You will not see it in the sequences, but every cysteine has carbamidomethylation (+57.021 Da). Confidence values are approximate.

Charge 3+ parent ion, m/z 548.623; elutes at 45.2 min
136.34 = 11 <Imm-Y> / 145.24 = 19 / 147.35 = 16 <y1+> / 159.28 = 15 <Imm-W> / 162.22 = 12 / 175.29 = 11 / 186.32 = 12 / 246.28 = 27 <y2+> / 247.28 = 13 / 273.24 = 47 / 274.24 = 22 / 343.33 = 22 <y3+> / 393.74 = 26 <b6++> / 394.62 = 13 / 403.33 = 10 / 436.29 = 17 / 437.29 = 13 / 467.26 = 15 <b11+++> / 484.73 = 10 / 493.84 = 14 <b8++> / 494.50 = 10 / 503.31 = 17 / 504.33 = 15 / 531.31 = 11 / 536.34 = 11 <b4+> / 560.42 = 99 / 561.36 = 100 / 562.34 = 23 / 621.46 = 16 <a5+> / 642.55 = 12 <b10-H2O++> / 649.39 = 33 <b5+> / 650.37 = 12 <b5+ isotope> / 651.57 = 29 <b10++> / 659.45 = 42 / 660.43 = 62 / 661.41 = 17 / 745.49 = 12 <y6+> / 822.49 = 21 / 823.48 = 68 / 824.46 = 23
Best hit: RYESIHLSWEPVK
Posterior probability: 0.99
PTMs: none
Formula: C76H114N20O21
Monoisotopic mass: 1642.8467 Da
Backbone bonds with an ion: 8 of 12
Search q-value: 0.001
Source protein: Uncharacterized protein (Tb10.26.0630, Q389K6)
Neutral mass: 1642.847 Da

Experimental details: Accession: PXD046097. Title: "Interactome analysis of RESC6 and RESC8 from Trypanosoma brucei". The sample derives from Trypanosoma brucei. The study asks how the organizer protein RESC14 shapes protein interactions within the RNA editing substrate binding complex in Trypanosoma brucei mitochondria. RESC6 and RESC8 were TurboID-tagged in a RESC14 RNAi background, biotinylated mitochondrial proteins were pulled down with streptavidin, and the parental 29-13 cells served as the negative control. Recorded for this sample: strain: procyclic form 29-13; material: mitochondrial extract; extract: streptavidin pulldown of biotinylated proteins; genotype: RESC6-TurboID, RESC14 RNAi. Proteins were digested with trypsin. Instrument = Orbitrap Fusion Lumos; fragmentation = HCD. Expect fragment mass errors of up to 0.5 m/z.